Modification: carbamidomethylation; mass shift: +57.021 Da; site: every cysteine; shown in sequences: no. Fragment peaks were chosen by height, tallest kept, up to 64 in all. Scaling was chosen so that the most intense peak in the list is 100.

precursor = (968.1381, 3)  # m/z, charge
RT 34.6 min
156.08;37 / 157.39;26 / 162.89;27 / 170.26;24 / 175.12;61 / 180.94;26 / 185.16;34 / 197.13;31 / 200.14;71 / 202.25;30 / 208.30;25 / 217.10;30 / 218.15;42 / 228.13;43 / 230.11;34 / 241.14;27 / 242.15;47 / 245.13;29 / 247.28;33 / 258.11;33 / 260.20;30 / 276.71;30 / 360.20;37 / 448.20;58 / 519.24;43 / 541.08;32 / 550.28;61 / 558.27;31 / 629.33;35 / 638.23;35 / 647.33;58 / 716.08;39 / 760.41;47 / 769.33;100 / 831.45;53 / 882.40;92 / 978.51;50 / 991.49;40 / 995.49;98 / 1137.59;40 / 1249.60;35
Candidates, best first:
1) EAM[Oxidation]GHNLIILQEGTDQSAFALKAN[Deamidated]DAK	80%
2) EAMGH[Oxidation]NLIILQEGTDQSAFALKAN[Deamidated]DAK	5%
3) none of these	15%
Localization is not certain.
Observed mass: 2901.392 Da
Ions assigned for the first candidate: 769.33 = b7; 995.49 = b9; 882.40 = b8; 200.14 = y2-H2O; 647.33 = y6; 448.20 = y4; 831.45 = y8; 760.41 = y7; 242.15 = internal-LQ; 519.24 = y5; 228.13 = internal-NL; 218.15 = y2; 638.23 = b6-H2O; 230.11 = internal-QE-CO; 258.11 = internal-QE

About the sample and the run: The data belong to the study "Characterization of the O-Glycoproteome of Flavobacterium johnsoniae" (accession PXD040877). organism=Flavobacterium johnsoniae UW101. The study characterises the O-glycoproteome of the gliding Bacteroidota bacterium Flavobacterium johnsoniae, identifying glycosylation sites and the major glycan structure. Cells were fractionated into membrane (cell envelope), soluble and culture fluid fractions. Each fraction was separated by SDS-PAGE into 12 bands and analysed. The sample: strain: UW101; material: soluble fraction; extract: SDS-PAGE gel bands, trypsin digest. Enzyme: trypsin. These spectra were measured on Orbitrap Fusion Lumos.